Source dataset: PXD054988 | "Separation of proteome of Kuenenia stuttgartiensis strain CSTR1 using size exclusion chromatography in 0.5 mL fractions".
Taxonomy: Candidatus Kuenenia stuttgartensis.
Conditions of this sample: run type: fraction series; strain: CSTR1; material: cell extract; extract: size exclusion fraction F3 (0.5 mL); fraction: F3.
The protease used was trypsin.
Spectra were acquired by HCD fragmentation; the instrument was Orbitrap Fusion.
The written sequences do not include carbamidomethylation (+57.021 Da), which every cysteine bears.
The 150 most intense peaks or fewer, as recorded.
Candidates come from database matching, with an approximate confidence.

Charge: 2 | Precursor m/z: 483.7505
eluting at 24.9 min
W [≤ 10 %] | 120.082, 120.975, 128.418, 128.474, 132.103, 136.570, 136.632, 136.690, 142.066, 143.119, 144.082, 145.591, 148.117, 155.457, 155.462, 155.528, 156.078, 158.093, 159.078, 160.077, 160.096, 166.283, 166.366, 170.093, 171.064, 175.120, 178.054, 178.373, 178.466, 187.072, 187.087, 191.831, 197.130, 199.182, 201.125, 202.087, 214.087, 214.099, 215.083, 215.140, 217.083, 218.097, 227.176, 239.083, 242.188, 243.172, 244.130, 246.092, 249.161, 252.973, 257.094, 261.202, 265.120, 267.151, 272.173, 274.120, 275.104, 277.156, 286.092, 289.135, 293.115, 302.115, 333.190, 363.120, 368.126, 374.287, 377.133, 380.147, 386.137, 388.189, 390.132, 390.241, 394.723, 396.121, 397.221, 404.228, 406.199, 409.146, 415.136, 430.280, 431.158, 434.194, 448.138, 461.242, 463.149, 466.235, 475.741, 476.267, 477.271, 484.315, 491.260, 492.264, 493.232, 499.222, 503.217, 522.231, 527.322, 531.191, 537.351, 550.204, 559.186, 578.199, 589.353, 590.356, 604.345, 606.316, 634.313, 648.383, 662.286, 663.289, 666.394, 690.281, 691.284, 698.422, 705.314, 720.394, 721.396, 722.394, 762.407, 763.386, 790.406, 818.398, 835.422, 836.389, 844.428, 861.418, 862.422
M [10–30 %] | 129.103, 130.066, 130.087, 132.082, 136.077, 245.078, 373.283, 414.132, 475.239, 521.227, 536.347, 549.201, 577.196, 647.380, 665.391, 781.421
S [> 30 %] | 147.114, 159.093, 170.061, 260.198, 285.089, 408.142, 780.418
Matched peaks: 147.114 is y1, 260.198 is y2, 373.283 is y3, 536.347 is y4, 665.391 is y5, 780.418 is y6, 302.115 is b2, 431.158 is b3, 129.103 is y1-H2O, 130.087 is y1-NH3, 242.188 is y2-H2O, 243.172 is y2-NH3, 647.380 is y5-H2O, 762.407 is y6-H2O, 763.386 is y6-NH3, 274.120 is a2, 475.239 is prec-NH3^2, 388.189 is EYL-H2O internal, 390.132 is DEY-H2O internal, 390.241 is YLL internal, 406.199 is EYL internal, 408.142 is DEY internal, 521.227 is DEYL internal, 136.077 is immonium Y, 159.093 is immonium W, 148.117 is y1 M+1, 160.096 is immonium W M+1, 261.202 is y2 M+1, 374.287 is y3 M+1, 409.146 is DEY internal M+1, 475.741 is prec-NH3^2 M+1, 522.231 is DEYL internal M+1, 537.351 is y4 M+1, 648.383 is y5-H2O M+1, 666.394 is y5 M+1, 781.421 is y6 M+1
Possible sequences:
#1 WDEYLLK	very high, 99%
Modifications: none | Molecular formula: C47H67N9O13 | Calculated mass: 965.4858 Da | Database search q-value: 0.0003 | Precursor neutral mass: 965.486 Da